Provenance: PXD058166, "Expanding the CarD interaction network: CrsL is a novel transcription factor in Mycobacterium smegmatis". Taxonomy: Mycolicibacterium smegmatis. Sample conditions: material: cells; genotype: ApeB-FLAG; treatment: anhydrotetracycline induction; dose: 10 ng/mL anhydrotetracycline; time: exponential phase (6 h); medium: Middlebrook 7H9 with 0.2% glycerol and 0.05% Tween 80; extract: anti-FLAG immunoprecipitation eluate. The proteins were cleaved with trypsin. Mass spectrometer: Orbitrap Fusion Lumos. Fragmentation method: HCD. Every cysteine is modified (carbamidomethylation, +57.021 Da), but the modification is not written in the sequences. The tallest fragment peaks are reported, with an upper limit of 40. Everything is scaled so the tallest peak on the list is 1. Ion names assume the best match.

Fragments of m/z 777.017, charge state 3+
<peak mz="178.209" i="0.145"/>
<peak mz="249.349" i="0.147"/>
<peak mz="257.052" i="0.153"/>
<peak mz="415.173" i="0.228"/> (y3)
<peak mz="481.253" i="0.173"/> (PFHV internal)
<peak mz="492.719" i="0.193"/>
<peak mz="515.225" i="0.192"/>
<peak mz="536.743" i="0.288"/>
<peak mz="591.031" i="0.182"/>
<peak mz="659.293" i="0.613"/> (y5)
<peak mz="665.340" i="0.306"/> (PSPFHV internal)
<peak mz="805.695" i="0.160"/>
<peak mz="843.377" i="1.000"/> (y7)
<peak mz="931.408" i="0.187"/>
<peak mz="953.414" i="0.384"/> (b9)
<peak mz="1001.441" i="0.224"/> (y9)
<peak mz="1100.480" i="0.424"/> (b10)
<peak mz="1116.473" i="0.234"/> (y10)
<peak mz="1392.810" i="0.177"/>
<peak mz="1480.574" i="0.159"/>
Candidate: AASPHSLCEFIDASPSPFHVC (probable, 90%)
Formula: C102H149N27O32S2
Monoisotopic mass: 2328.0303 Da
Share of listed intensity explained: 64%
Bond coverage: 7 of 20
Protein match: Probable M18 family aminopeptidase 2 (apeB, I7FLC6)
Protein positions: 2-22
Taxon: Mycolicibacterium smegmatis
Neutral mass: 2328.029 Da
Peptide ends: one end was not made by the enzyme